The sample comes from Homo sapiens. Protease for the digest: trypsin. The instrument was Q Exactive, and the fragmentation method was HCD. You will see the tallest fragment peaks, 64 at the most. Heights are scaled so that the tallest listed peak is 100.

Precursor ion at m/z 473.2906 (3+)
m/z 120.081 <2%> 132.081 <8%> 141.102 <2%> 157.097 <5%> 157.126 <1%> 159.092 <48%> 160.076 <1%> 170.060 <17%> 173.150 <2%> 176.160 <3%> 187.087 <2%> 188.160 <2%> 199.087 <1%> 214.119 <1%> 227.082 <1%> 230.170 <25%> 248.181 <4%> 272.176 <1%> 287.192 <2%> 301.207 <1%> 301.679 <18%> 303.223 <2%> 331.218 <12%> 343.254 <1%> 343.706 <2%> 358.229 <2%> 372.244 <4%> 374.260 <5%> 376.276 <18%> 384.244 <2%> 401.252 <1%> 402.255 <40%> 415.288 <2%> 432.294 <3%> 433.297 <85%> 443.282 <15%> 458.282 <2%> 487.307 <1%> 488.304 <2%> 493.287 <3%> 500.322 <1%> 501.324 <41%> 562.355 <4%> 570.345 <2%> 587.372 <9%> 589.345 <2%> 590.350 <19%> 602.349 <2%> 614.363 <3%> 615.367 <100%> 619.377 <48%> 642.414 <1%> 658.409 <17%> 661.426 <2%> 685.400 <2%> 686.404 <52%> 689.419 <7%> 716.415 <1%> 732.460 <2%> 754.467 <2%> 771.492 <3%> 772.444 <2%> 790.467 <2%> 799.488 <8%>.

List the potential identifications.
(tmt)-TAVNALWGK(tmt)
Match confidence: very high, 99%

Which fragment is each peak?
376.276 y_1, 433.297 y_2, 619.377 y_3, 732.460 y_4, 331.218 b_1, 402.255 b_2, 501.324 b_3, 615.367 b_4, 686.404 b_5, 799.488 b_6, 415.288 y_2-H2O, 602.349 y_3-NH3, 301.679 y_3-NH3++, 384.244 b_2-H2O, 303.223 a_1, 374.260 a_2, 587.372 a_4, 658.409 a_5, 771.492 a_6, 214.119 int VN, 159.092 Imm-W, 230.170 cleaved tag

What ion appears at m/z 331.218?
You are looking at b_1 at m/z 331.218, which corresponds to the first residue (T), charge 1+.